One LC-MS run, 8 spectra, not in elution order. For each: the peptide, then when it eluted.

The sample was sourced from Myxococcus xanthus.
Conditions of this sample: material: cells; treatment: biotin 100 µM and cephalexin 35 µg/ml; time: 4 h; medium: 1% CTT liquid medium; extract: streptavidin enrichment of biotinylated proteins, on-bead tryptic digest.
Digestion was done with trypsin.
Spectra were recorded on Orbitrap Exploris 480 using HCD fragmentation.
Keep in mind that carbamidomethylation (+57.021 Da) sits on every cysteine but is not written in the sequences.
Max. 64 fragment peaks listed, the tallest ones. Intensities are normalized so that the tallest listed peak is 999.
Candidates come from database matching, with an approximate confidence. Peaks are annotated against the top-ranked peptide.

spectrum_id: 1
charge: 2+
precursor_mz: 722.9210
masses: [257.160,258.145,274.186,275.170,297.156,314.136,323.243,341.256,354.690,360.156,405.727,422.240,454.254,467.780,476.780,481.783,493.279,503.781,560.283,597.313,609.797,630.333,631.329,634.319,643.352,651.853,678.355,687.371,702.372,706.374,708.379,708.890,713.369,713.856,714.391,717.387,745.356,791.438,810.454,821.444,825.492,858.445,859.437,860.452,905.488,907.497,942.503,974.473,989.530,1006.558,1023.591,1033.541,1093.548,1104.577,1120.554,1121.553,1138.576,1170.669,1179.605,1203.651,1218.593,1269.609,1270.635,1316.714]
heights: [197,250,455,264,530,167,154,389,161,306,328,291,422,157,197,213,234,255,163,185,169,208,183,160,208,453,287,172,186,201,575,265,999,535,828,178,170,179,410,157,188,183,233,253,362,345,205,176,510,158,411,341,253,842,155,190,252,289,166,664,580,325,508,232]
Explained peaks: 275.170 is y2 +QK; 422.240 is y3 +F; 493.279 is y4 +A; 678.355 is y6 +NA; 791.438 is y7 +L; 905.488 is y8 +N; 1033.541 is y9 +Q; 1104.577 is y10 +A; 1203.651 is y11 +V; 1316.714 is y12 +L; 341.256 is b3 +KLV; 476.780 is b9^2; 1023.591 is b10 +A; 1170.669 is b11 +F; 257.160 is y2-H2O; 258.145 is y2-NH3; 323.243 is b3-H2O; 467.780 is b9-H2O^2; 1006.558 is b10-NH3; 503.781 is b10-NH3^2; 714.391 is precursor-NH3^2
Match: KLVAQNLNAAFQK
P(correct): 0.90
Next best: none close
Eluted at 19.8 min

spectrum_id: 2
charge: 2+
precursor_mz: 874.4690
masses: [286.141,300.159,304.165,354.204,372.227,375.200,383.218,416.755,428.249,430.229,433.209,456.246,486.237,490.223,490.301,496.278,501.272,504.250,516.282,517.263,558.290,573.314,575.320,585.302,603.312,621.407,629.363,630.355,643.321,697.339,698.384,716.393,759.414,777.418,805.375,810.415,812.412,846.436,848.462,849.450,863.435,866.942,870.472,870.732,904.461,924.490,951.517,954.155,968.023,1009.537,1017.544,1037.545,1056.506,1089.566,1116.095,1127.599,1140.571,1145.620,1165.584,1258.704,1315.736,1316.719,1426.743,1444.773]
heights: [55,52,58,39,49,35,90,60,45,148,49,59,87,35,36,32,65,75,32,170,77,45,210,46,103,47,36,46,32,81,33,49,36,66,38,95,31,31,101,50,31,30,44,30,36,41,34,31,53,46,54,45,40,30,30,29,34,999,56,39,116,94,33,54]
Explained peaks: 430.229 is y4; 517.263 is y5 +S; 777.418 is y7 +FI; 848.462 is y8 +A; 1145.620 is y11 +PTV; 573.314 is y11^2; 1258.704 is y12 +L; 1315.736 is y13 +G; 1444.773 is y14 +E; 304.165 is b3 +FGV; 433.209 is b4 +E; 490.223 is b5 +G; 603.312 is b6 +L; 759.414 is y7-H2O; 516.282 is y10-NH3^2; 1127.599 is y11-H2O; 1426.743 is y14-H2O; 585.302 is b6-H2O; 575.320 is a6; 286.141 is int. GVE; 629.363 is int. PTVAFI
Match: FGVEGLPTVAFISPEGK
P(correct): 0.99
Next best: none close
Eluted at 34.0 min

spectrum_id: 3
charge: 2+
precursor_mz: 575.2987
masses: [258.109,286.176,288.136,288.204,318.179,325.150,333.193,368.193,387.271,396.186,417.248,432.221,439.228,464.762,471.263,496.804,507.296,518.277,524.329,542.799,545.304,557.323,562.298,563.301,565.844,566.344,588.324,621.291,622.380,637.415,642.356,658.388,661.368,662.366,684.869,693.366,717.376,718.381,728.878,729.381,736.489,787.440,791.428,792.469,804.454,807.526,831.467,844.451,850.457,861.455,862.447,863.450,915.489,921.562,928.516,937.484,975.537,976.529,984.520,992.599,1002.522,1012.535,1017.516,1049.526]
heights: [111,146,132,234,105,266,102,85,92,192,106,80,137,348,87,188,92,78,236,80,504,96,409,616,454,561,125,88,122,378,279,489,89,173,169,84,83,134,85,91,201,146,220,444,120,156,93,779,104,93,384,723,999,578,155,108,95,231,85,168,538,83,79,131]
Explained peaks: 288.204 is y2 +LR; 417.248 is y3 +E; 545.304 is y4 +Q; 658.388 is y5 +I; 844.451 is y7 +GE; 915.489 is y8 +A; 1002.522 is y9 +S; 288.136 is b3-H2O; 258.109 is int. AGE
Match: FSAGEIQELR
P(correct): 0.99
Next best: none close
Likely co-fragmented peptide: TAIAEVPFGGGK, 2+, precursor 573.81. Ions: 286.176 is b3; 318.179 is y4; 562.298 is y6; 661.368 is y7
Eluted at 20.7 min

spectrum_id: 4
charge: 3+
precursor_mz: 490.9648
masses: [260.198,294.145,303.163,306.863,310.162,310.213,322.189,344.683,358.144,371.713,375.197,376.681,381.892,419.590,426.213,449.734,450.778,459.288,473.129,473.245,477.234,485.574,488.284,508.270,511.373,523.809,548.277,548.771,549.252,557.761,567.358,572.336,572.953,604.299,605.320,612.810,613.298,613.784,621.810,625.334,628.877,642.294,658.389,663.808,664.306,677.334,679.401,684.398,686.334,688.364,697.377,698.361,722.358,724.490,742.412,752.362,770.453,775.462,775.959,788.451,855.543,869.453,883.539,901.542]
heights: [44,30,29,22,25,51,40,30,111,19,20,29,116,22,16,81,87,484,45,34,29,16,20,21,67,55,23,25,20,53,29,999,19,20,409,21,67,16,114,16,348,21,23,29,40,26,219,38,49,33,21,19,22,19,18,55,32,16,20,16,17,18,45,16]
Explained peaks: 567.358 is y5; 459.288 is y8^2 +PPR; 523.809 is y9^2 +E; 572.336 is y10^2 +P; 381.892 is y10^3; 628.877 is y11^2 +L; 419.590 is y11^3; 679.401 is y12^2 +T; 450.778 is y8-NH3^2; 310.213 is b3-H2O
Match: LTLPEPPRPPVVR
P(correct): 0.99
Next best: none close
Eluted at 24.3 min

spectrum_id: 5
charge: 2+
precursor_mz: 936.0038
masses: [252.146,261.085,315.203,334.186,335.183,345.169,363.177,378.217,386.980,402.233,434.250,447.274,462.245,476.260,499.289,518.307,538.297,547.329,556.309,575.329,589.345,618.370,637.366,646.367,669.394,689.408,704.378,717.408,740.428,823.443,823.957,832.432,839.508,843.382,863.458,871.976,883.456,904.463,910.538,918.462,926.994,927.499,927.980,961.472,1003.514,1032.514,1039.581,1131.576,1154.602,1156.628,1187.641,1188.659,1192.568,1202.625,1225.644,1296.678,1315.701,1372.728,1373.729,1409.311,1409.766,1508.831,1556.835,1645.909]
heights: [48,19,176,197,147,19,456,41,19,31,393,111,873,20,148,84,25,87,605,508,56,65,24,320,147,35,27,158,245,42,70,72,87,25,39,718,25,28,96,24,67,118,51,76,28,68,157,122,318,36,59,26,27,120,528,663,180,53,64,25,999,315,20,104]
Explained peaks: 315.203 is y3 +PAK; 402.233 is y4 +S; 499.289 is y5 +P; 556.309 is y6 +G; 669.394 is y7 +I; 740.428 is y8 +A; 839.508 is y9 +V; 910.538 is y10 +A; 1039.581 is y11 +E; 1154.602 is y12 +D; 1225.644 is y13 +A; 1296.678 is y14 +A; 1409.766 is y15 +L; 1508.831 is y16 +V; 1645.909 is y17 +H; 823.443 is y17^2; 871.976 is y18^2 +P; 363.177 is b4; 462.245 is b5 +V; 575.329 is b6 +L; 646.367 is b7 +A; 717.408 is b8 +A; 832.432 is b9 +D; 961.472 is b10 +E; 1032.514 is b11 +A; 1131.576 is b12 +V; 1202.625 is b13 +A; 1315.701 is b14 +I; 1372.728 is b15 +G; 538.297 is y6-H2O; 863.458 is y18-NH3^2; 345.169 is b4-H2O; 335.183 is a4; 434.250 is a5; 618.370 is a7; 689.408 is a8; 926.994 is precursor-H2O^2; 927.499 is precursor-NH3^2; 334.186 is int. PHV; 447.274 is int. PHVL; 518.307 is int. PHVLA; 589.345 is int. PHVLAA; 1373.729 is b15 iso1
Match: GAPHVLAADEAVAIGPSPAK
P(correct): 0.99
Next best: none close
Eluted at 21.4 min

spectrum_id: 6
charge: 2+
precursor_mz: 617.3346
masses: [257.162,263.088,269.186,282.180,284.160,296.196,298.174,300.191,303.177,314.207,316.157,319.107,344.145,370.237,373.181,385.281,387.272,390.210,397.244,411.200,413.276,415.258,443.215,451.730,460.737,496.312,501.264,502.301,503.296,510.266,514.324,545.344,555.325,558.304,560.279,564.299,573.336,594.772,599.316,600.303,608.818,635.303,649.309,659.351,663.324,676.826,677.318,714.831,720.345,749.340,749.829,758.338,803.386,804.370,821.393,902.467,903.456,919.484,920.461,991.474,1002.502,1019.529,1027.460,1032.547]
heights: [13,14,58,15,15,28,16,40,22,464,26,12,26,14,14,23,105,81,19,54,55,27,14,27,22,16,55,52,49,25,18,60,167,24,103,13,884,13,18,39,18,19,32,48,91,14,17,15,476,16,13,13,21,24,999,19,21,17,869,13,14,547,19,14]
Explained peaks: 303.177 is y2 +QR; 390.210 is y3 +S; 503.296 is y4 +L; 663.324 is y5 +C; 720.345 is y6 +G; 821.393 is y7 +T; 411.200 is y7^2; 920.461 is y8 +V; 460.737 is y8^2; 1019.529 is y9 +V; 510.266 is y9^2; 314.207 is b3 +TLV; 413.276 is b4 +V; 514.324 is b5 +T; 373.181 is y3-NH3; 803.386 is y7-H2O; 804.370 is y7-NH3; 451.730 is y8-H2O^2; 1002.502 is y9-NH3; 501.264 is y9-H2O^2; 296.196 is b3-H2O; 496.312 is b5-H2O; 385.281 is a4; 608.818 is precursor-NH3^2; 282.180 is int. VVT-H2O; 300.191 is int. VVT; 319.107 is int. TGC
Match: TLVVTGCLSQR
P(correct): 0.99
Next best: none close
Eluted at 18.1 min

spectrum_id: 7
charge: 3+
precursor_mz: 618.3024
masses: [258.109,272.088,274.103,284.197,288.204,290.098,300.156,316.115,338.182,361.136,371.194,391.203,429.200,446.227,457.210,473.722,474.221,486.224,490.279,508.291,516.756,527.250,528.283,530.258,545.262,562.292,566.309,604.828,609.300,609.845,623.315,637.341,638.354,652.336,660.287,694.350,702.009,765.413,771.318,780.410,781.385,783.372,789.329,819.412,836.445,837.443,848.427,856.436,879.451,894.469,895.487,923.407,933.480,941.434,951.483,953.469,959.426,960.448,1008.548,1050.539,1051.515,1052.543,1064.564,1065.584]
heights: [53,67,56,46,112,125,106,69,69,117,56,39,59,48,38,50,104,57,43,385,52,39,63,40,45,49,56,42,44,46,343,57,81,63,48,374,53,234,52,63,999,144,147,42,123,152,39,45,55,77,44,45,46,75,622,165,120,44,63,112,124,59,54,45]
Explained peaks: 338.182 is y2 +YR; 508.291 is y4 +GL; 623.315 is y5 +D; 694.350 is y6 +A; 781.385 is y7 +S; 391.203 is y7^2; 894.469 is y8 +I; 951.483 is y9 +G; 1064.564 is y10 +L; 290.098 is b3 +SSD; 361.136 is b4 +A; 474.221 is b5 +L; 545.262 is b6 +A; 660.287 is b7 +D; 789.329 is b8 +E; 959.426 is b10 +LG; 490.279 is y4-H2O; 933.480 is y9-H2O; 272.088 is b3-H2O; 527.250 is b6-H2O; 771.318 is b8-H2O; 941.434 is b10-H2O; 446.227 is a5; 274.103 is int. SDA; 284.197 is int. LGI; 300.156 is int. DAL; 316.115 is int. ADE; 371.194 is int. DALA; 429.200 is int. LADE
Match: SSDALADELGISADGLYR
P(correct): 0.99
Next best: none close
Eluted at 29.5 min

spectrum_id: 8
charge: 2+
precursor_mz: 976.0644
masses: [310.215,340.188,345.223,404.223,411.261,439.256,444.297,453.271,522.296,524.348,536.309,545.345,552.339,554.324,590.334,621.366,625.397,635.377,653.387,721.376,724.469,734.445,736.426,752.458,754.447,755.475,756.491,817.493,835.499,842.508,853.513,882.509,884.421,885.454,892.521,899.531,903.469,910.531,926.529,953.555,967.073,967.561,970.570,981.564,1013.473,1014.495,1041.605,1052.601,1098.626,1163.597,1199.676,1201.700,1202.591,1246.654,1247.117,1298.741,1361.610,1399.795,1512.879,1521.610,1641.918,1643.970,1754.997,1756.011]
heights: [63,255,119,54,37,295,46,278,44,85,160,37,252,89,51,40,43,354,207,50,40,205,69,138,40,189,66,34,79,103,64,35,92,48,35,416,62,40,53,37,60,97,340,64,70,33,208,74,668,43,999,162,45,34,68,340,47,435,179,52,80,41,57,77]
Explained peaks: 345.223 is y3 +LGR; 444.297 is y4 +V; 545.345 is y5 +T; 755.475 is y7 +PL; 842.508 is y8 +S; 899.531 is y9 +G; 970.570 is y10 +A; 1041.605 is y11 +A; 1098.626 is y12 +G; 1199.676 is y13 +T; 1298.741 is y14 +V; 1399.795 is y15 +T; 1512.879 is y16 +L; 1641.918 is y17 +E; 1754.997 is y18 +L; 926.529 is y19^2 +P; 310.215 is b3 +VPL; 439.256 is b4 +E; 552.339 is b5 +L; 653.387 is b6 +T; 752.458 is b7 +V; 853.513 is b8 +T; 910.531 is b9 +G; 981.564 is b10 +A; 1052.601 is b11 +A; 882.509 is y9-NH3; 953.555 is y10-NH3; 635.377 is b6-H2O; 734.445 is b7-H2O; 835.499 is b8-H2O; 892.521 is b9-H2O; 411.261 is a4; 524.348 is a5; 625.397 is a6; 967.073 is precursor-H2O^2; 967.561 is precursor-NH3^2; 340.188 is int. PLE; 453.271 is int. PLEL; 1756.011 is y18 iso1
Match: VPLELTVTGAAGSPLTVLGR
P(correct): 0.99
Next best: none close
Eluted at 34.7 min